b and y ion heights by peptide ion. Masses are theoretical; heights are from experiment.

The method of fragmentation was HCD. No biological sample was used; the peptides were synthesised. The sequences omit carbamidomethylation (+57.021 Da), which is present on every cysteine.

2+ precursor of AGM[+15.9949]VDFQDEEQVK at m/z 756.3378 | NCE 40
[
129.066   16 b2,
147.113   39 y1,
246.181   34 y2,
276.101   100 b3,
374.240   21 y3,
375.170   7 b4,
490.197   4 b5,
503.282   27 y4,
632.325   25 y5,
747.352   22 y6,
875.411   8 y7,
1022.479   18 y8,
1137.506   19 y9,
1236.574   7 y10
]

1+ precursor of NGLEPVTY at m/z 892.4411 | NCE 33
[
172.072   32 b2,
182.081   8 y1,
283.129   98 y2,
285.156   88 b3,
382.197   7 y3,
414.198   26 b4,
479.250   100 y4,
511.251   4 b5,
608.293   4 y5,
610.320   3 b6,
711.367   3 b7
]

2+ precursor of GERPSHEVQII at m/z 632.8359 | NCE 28
[
132.102   2 y1,
245.186   5 y2,
332.662   2 b6^2,
343.172   2 b3,
373.245   2 y3,
397.183   15 b7^2,
446.717   18 b8^2,
510.746   100 b9^2,
567.289   29 b10^2,
664.316   5 b6,
793.359   9 b7,
892.427   16 b8,
1020.486   10 b9
]

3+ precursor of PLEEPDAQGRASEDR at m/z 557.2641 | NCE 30
[
175.119   10 y1,
211.144   18 b2,
290.146   5 y2,
340.187   9 b3,
469.229   8 b4,
495.242   25 y9^2,
552.755   2 y10^2,
577.258   2 y5,
601.281   59 y11^2,
665.803   26 y12^2,
681.309   1 b6,
730.324   100 y13^2,
748.337   2 b14^2,
786.866   52 y14^2
]

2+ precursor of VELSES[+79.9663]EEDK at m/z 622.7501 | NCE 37
[
147.113   24 y1,
229.118   100 b2,
262.140   26 y2,
391.182   15 y3,
520.225   13 y4,
903.298   7 y7
]

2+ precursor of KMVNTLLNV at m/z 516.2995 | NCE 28
[
118.086   37 y1,
232.129   86 y2,
260.143   3 b2,
287.655   2 b5^2,
344.197   20 b6^2,
345.213   14 y3,
359.211   15 b3,
400.739   13 b7^2,
457.760   7 b8^2,
473.254   6 b4,
559.345   1 y5,
574.302   34 b5,
673.388   2 y6,
687.386   87 b6,
772.456   7 y7,
800.470   100 b7,
914.513   47 b8
]

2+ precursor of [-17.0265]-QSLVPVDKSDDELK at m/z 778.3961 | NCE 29
[
147.113   9 y1,
260.197   11 y2,
312.155   23 b3,
389.239   4 y3,
411.224   12 b4,
475.227   1 y8^2,
504.266   5 y4,
524.761   2 y9^2,
573.288   100 y10^2,
619.293   2 y5,
622.822   5 y11^2,
706.325   7 y6,
834.420   7 y7,
949.447   12 y8,
1048.516   4 y9,
1052.526   1 b10,
1145.568   64 y10,
1167.553   2 b11,
1296.595   1 b12
]

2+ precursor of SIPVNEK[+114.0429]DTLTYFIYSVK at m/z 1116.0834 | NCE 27
[
201.123   1 b2,
298.176   2 b3,
333.213   3 y3,
496.277   5 y4,
609.361   2 y5,
756.429   3 y6,
860.943   1 y13^2,
917.965   8 y14^2,
919.492   3 y7,
1016.025   100 y16^2,
1020.540   4 y8,
1072.567   2 y17^2,
1133.624   3 y9,
1234.672   4 y10,
1349.699   6 y11,
1591.837   3 y12,
1720.879   2 y13,
1834.922   1 y14
]

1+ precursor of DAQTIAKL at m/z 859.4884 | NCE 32
[
187.071   10 b2,
260.197   31 y2,
315.130   35 b3,
331.234   29 y3,
416.178   100 b4,
444.318   15 y4,
529.262   16 b5,
545.366   12 y5,
600.299   12 b6,
673.424   2 y6,
728.394   1 b7,
744.461   6 y7
]

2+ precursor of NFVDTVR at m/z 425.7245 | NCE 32
[
175.119   21 y1,
262.119   12 b2,
274.187   6 y2,
361.187   5 b3,
375.235   52 y3,
490.262   94 y4,
589.330   100 y5,
736.399   9 y6
]

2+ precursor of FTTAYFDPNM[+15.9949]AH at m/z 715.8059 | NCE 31
[
156.077   50 y1,
227.114   7 y2,
249.123   22 b2,
350.171   7 b3,
374.149   6 y3,
421.208   8 b4,
488.192   6 y4,
505.705   5 y8^2,
584.271   4 b5,
585.245   100 y5,
700.272   30 y6,
847.340   34 y7,
1010.404   24 y8,
1081.441   11 y9,
1182.488   8 y10
]

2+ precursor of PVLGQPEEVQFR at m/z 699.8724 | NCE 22
[
197.128   28 b2,
310.213   20 b3,
322.187   2 y2,
367.234   7 b4,
450.246   5 y3,
452.730   3 y7^2,
495.293   49 b5,
549.314   4 y4,
601.812   17 y10^2,
651.346   2 y11^2,
678.357   3 y5,
721.388   2 b7,
807.400   2 y6,
850.430   2 b8,
904.452   100 y7,
949.499   2 b9,
1032.511   7 y8,
1089.532   28 y9,
1202.616   26 y10,
1301.685   1 y11
]